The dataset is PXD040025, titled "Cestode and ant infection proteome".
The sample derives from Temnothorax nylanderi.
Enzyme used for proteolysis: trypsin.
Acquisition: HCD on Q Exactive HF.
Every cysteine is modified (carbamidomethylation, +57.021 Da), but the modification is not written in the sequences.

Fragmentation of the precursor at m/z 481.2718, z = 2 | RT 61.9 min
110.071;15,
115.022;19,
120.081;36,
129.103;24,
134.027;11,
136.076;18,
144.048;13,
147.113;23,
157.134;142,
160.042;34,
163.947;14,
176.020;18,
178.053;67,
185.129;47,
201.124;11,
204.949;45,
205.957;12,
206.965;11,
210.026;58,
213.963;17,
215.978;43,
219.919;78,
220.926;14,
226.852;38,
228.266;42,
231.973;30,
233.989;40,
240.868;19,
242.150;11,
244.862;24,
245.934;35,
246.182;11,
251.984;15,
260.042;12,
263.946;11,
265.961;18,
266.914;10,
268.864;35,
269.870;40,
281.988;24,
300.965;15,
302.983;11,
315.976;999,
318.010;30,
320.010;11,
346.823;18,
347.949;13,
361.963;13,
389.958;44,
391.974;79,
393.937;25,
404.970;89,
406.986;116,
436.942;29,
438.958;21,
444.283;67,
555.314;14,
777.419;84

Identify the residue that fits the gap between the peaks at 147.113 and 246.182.
The spacing of 99.069 matches valine (V), whose residue mass is 99.068.

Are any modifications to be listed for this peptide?
No, there is none to report.

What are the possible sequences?
- ALGFEPTVK: high, 98%

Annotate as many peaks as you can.
- y1, 147.113
- y2, 246.182
- y4, 444.283
- y7, 777.419
- b2, 185.129
- b3, 242.150
- y1-H2O, 129.103
- y5-H2O, 555.314
- a2, 157.134
- imm(F), 120.081

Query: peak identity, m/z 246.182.
m/z 246.182 is y2: the last 2 residues (VK), charge 1+.

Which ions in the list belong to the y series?
y1, y2, y4 and y7.

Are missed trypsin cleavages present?
No missed cleavages.